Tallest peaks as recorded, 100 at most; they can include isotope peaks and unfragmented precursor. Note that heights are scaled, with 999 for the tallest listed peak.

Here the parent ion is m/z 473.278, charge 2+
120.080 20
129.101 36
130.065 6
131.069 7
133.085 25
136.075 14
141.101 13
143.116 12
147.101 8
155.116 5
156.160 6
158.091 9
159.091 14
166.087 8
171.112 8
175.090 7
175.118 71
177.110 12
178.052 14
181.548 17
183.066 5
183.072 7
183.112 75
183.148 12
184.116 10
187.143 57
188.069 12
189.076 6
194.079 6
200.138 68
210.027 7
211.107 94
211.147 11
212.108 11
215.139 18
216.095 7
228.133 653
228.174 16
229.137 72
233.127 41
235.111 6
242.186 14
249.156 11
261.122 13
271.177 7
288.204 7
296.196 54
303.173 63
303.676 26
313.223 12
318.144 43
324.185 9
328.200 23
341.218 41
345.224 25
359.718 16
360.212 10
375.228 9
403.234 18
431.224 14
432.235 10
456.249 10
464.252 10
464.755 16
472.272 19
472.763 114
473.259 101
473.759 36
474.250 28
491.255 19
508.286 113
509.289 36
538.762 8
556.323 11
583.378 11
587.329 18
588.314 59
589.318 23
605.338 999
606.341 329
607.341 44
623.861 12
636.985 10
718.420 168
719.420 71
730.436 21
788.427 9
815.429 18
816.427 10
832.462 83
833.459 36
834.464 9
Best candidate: LNIPYGIR
Match confidence: firm, 99%
PTMs: none
Molecular formula: C44H72N12O11
Calculated mass: 944.5444 Da
Matched intensity: 77%
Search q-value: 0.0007
Taxon: Homo sapiens
Precursor neutral mass: 944.541 Da
Order not fixed by the main ion series: none
Assignments: y5 = 605.338; b2 = 228.133; y5 M+1 = 606.341; y6 = 718.420; y4 = 508.286; b2-NH3 = 211.107; y7 = 832.462; b2 M+1 = 229.137; y1 = 175.118; y6 M+1 = 719.420; a2 = 200.138; y5++ = 303.173; y5-NH3 = 588.314; y5 M+2 = 607.341; internal PYG = 318.144; b3 = 341.218; internal PY-CO = 233.127; y4 M+1 = 509.289; y7 M+1 = 833.459; y5++ M+1 = 303.676; y3 = 345.224; y5-NH3 M+1 = 589.318; y3-NH3 = 328.200; y4-NH3 = 491.255; y7-NH3 = 815.429; y6++ = 359.718; immonium Y = 136.075; internal IPYG = 431.224; internal PY = 261.122; internal GI-CO = 143.116; a3 = 313.223; b2-NH3 M+1 = 212.108; y7-NH3 M+1 = 816.427; y1-NH3 = 158.091; y7 M+2 = 834.464; b3-NH3 = 324.185; internal GI = 171.112; y2-NH3 = 271.177; y2 = 288.204

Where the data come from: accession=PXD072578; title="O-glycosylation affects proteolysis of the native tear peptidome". Species sampled: Homo sapiens. Experimental condition: material: tear fluid; extract: endogenous peptides (10 kDa filtrate). Prep note: protease digestion skipped. The measurements used Orbitrap Eclipse as the mass spectrometer and HCD for fragmentation.